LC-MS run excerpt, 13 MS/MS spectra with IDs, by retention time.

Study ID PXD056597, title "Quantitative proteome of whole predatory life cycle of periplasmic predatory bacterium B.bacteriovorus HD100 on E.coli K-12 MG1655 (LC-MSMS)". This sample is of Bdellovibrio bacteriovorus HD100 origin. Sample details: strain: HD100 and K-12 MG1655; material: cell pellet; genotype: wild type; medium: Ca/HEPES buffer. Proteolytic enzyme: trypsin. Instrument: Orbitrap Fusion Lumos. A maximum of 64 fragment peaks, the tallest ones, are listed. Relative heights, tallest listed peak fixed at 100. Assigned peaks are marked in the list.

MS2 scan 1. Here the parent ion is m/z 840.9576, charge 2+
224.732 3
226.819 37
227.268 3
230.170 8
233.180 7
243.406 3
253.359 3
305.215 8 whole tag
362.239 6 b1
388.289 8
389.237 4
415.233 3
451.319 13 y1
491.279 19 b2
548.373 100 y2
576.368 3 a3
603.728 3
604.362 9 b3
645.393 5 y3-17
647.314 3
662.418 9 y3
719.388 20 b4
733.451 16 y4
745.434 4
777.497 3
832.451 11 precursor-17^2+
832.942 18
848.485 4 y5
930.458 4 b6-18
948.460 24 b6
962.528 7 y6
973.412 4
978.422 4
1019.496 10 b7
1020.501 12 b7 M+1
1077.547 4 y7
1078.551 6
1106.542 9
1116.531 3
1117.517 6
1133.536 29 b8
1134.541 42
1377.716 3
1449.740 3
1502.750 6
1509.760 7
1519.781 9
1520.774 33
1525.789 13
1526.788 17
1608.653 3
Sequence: (tmtpro)-GEIDNDANPK(tmtpro)
Chance of being right: 99%
Mods: a TMTpro tag on the N-terminus and a TMTpro tag on K10; Precursor mass error: +1.8 ppm; Intensity explained: 53%; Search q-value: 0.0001

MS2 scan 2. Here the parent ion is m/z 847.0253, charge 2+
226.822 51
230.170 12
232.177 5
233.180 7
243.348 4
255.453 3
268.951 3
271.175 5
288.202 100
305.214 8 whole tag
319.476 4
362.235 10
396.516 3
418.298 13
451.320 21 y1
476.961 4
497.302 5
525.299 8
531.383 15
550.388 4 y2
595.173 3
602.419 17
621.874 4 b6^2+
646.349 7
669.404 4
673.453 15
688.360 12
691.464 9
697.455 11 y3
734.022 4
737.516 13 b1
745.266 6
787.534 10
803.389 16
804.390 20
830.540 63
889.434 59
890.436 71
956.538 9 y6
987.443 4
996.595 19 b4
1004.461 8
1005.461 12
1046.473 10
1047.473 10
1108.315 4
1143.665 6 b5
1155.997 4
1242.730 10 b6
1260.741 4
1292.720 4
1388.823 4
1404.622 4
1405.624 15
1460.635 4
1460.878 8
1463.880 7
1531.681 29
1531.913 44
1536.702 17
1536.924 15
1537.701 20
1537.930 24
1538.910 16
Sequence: (tmtpro)-K(tmtpro)SGDFVK(tmtpro)
Chance of being right: 85%
Mods: a TMTpro tag on the N-terminus, a TMTpro tag on K1 and a TMTpro tag on K7; Precursor mass error: -1.9 ppm; Intensity explained: 11%; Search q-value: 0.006

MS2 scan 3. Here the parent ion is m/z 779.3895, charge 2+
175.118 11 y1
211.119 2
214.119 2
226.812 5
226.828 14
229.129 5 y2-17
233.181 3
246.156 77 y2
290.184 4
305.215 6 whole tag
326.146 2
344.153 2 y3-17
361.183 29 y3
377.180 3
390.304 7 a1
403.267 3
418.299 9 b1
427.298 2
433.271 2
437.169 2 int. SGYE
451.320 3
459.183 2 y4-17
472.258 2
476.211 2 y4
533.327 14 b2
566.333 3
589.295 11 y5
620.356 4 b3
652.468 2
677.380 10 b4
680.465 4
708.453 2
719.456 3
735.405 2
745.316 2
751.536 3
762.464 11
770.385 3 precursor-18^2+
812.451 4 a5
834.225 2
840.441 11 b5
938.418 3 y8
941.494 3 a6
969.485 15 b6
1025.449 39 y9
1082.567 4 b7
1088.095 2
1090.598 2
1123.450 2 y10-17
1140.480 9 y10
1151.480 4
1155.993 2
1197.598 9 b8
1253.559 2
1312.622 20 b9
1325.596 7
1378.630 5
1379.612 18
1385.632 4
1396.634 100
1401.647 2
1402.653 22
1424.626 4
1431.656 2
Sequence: (tmtpro)-LDSGYEIDDAR
Chance of being right: 99%
Mods: a TMTpro tag on the N-terminus; Precursor mass error: +0.1 ppm; Intensity explained: 55%; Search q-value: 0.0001

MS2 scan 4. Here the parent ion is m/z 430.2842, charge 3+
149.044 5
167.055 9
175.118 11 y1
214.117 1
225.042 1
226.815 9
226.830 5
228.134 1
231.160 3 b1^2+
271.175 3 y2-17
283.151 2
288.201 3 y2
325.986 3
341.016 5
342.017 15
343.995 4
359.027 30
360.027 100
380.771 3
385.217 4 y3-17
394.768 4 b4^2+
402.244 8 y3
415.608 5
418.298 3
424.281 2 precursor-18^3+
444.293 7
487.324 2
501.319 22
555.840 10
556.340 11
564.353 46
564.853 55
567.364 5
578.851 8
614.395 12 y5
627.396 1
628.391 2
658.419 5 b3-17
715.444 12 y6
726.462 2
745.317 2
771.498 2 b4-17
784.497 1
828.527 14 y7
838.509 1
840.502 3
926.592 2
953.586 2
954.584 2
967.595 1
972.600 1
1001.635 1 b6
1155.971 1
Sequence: (tmtpro)-RLTLVNLR
Chance of being right: 99%
Mods: a TMTpro tag on the N-terminus; Precursor mass error: -0.3 ppm; Intensity explained: 18%; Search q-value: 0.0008

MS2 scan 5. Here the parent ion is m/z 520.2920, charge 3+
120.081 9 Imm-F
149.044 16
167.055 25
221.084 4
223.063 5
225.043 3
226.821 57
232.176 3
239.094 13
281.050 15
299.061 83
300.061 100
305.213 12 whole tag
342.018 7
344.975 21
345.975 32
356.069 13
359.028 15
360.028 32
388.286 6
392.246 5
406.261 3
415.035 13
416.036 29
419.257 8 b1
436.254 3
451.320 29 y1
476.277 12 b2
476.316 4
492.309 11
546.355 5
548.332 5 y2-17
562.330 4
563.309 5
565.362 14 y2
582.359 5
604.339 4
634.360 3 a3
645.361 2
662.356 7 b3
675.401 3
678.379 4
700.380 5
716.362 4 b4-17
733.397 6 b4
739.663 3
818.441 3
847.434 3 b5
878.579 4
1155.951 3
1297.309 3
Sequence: (tmtpro)-NGWANFNK(tmtpro)
Chance of being right: 90%
Mods: a TMTpro tag on the N-terminus and a TMTpro tag on K8; Precursor mass error: -0.5 ppm; Intensity explained: 16%; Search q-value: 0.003

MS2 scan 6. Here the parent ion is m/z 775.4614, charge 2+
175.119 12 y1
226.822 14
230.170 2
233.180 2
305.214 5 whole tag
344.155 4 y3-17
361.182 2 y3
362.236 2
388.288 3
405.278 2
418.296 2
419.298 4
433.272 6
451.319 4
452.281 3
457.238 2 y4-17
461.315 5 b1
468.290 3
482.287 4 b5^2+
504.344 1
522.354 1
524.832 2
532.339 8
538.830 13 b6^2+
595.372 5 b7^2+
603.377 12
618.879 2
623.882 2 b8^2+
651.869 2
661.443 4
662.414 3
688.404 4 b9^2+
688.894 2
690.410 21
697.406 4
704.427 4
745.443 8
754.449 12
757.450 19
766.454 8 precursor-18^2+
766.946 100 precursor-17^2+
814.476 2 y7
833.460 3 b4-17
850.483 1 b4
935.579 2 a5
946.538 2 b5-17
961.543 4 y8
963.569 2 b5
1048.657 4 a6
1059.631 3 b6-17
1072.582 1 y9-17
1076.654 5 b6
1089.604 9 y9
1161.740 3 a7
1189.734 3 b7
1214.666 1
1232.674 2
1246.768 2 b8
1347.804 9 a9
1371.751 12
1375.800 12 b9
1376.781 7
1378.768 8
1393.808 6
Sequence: (tmtpro)-RQFNLLIGER
Chance of being right: 99%
Mods: a TMTpro tag on the N-terminus; Precursor mass error: +1.4 ppm; Intensity explained: 55%; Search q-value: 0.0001

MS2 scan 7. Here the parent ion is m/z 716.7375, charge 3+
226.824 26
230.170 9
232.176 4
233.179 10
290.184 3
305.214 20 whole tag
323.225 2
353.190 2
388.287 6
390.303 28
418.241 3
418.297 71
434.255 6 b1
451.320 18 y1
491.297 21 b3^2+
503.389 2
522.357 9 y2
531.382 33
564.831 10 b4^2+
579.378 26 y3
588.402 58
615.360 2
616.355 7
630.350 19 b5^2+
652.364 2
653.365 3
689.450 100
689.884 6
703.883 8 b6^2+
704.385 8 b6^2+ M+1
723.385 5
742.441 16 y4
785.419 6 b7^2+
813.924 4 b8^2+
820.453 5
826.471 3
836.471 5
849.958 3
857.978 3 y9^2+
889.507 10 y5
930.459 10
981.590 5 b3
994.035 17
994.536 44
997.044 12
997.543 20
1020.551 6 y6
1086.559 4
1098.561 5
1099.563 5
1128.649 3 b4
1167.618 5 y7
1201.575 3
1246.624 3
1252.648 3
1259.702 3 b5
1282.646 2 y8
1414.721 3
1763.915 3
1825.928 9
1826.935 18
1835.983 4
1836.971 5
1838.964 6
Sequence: (tmtpro)-EK(tmtpro)DFMFYGAK(tmtpro)
Chance of being right: 99%
Mods: a TMTpro tag on the N-terminus, a TMTpro tag on K2 and a TMTpro tag on K10; Precursor mass error: -0.0 ppm; Intensity explained: 27%; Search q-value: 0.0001
Another precursor seems to contribute: (tmtpro)-DTTTIIDGVGEEAAIQGR [z=3] - y6 = 615.360 | b4 = 723.385 | b5 = 836.471 | y9 = 930.459 | y11 = 1086.559 | y12 = 1201.575

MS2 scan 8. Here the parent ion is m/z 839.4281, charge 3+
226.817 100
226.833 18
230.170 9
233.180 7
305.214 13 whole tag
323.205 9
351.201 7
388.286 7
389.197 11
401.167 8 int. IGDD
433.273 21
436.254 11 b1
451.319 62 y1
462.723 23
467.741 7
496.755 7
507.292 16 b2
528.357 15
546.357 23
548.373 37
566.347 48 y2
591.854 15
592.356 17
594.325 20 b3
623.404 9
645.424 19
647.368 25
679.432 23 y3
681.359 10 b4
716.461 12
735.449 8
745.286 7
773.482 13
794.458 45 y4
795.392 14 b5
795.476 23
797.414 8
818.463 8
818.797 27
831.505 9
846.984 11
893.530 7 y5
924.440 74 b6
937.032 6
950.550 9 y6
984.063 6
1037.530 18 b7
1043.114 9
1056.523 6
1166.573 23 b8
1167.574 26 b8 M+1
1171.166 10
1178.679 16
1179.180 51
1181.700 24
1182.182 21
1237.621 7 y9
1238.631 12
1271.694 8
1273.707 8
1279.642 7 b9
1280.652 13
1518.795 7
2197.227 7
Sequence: (tmtpro)-MASSNEIEIGDDGVDLDK(tmtpro)
Chance of being right: 99%
Mods: a TMTpro tag on the N-terminus and a TMTpro tag on K18; Precursor mass error: +0.6 ppm; Intensity explained: 38%; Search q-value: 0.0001
Another precursor seems to contribute: (tmtpro)-QLVAGFQVEADK(tmtpro)ATK(tmtpro) [z=3] - b2 = 546.357 | y3 = 623.404 | b3 = 645.424 | b4 = 716.461 | b5 = 773.482

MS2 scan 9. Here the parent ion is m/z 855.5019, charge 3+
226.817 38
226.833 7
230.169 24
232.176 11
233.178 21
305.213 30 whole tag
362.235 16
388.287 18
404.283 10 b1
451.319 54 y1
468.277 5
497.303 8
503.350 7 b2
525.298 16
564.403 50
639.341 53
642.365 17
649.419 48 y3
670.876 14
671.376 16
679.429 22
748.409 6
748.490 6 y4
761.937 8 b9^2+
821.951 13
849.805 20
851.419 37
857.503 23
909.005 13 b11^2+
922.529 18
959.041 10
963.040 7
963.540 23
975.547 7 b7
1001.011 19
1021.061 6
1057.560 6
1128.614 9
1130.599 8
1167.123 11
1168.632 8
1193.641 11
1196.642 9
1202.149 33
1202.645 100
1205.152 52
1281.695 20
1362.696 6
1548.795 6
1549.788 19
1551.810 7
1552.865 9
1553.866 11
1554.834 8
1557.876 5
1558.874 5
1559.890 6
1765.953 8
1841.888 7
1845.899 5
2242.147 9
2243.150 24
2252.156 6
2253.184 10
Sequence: (tmtpro)-VVNATADK(tmtpro)DFFVPTK(tmtpro)
Chance of being right: 90%
Mods: a TMTpro tag on the N-terminus, a TMTpro tag on K8 and a TMTpro tag on K15; Precursor mass error: +0.3 ppm; Intensity explained: 16%; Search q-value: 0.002
Another precursor seems to contribute: (tmtpro)-GYNPDK(tmtpro)GPGFGWDLK(tmtpro) [z=3] - b2 = 525.298 | y2 = 564.403 | b3 = 639.341 | y3 = 679.429 | b5 = 851.419 | y5 = 922.529

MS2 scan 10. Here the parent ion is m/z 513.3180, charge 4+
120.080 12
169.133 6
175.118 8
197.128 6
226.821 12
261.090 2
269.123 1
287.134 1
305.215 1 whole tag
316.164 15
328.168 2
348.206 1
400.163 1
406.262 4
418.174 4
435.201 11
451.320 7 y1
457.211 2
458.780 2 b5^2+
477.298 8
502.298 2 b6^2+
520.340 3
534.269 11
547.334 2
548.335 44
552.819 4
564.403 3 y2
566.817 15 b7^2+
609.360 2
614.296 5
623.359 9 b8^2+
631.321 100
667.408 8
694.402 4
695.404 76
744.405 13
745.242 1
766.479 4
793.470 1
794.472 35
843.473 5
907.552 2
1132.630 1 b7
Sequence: (tmtpro)-RVNEISELLQIK(tmtpro)
Chance of being right: 90%
Mods: a TMTpro tag on the N-terminus and a TMTpro tag on K12; Precursor mass error: -0.7 ppm; Intensity explained: 9%; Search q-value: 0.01
Another precursor seems to contribute: (tmtpro)-TAAFVIPVMER [z=3] - y1 = 175.118 | y3 = 435.201 | b2 = 477.298 | y4 = 534.269 | b3 = 548.335 | y5 = 631.321 | b4 = 695.404 | y6 = 744.405 | b5 = 794.472 | y7 = 843.473 | b6 = 907.552

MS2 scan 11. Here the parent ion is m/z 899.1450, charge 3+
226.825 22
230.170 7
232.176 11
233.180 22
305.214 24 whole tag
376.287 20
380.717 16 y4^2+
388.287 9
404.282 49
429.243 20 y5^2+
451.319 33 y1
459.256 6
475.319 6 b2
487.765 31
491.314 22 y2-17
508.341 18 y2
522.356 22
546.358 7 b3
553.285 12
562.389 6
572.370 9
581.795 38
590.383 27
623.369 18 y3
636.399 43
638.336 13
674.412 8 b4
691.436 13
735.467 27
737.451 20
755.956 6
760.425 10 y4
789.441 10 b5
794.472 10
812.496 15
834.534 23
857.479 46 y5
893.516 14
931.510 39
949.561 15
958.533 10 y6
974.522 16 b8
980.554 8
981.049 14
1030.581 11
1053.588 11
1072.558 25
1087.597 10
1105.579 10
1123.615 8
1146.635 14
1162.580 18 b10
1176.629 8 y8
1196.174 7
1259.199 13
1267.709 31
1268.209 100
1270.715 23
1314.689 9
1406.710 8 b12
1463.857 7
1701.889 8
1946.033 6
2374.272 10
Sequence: (tmtpro)-GIAQDAGGMGLMIAFTPHDGK(tmtpro)
Chance of being right: 99%
Mods: a TMTpro tag on the N-terminus and a TMTpro tag on K21; Precursor mass error: +0.5 ppm; Intensity explained: 26%; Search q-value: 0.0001

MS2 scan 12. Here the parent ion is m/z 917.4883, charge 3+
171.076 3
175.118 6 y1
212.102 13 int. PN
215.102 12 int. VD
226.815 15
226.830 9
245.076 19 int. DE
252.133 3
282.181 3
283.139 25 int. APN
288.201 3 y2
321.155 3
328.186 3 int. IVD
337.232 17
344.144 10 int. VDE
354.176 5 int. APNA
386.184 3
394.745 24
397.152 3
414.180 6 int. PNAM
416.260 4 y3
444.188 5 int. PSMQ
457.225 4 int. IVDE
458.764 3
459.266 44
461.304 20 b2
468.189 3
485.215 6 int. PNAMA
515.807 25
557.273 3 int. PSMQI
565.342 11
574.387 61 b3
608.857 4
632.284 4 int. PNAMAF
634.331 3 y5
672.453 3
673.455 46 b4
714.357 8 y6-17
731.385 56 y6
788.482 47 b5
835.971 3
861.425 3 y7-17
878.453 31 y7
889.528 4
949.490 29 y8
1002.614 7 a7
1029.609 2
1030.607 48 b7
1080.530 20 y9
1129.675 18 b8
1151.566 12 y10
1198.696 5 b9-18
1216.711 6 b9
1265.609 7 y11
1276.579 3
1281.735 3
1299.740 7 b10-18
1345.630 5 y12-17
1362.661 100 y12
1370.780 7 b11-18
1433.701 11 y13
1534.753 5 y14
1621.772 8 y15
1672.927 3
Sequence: (tmtpro)-GVIVDELVSTAPNAMAFPSMQIR
Chance of being right: 99%
Mods: a TMTpro tag on the N-terminus; Precursor mass error: -1.3 ppm; Intensity explained: 78%; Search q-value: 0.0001

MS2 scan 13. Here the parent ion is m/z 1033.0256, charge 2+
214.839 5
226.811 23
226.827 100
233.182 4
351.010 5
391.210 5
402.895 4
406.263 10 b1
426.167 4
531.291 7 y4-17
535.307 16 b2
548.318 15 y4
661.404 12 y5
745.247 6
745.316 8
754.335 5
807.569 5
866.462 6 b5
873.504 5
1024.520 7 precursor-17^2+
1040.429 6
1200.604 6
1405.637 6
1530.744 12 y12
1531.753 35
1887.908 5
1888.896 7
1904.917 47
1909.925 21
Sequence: (tmtpro)-TEPSFFMMELPIYR
Chance of being right: 90%
Mods: a TMTpro tag on the N-terminus; Precursor mass error: -0.9 ppm; Intensity explained: 22%; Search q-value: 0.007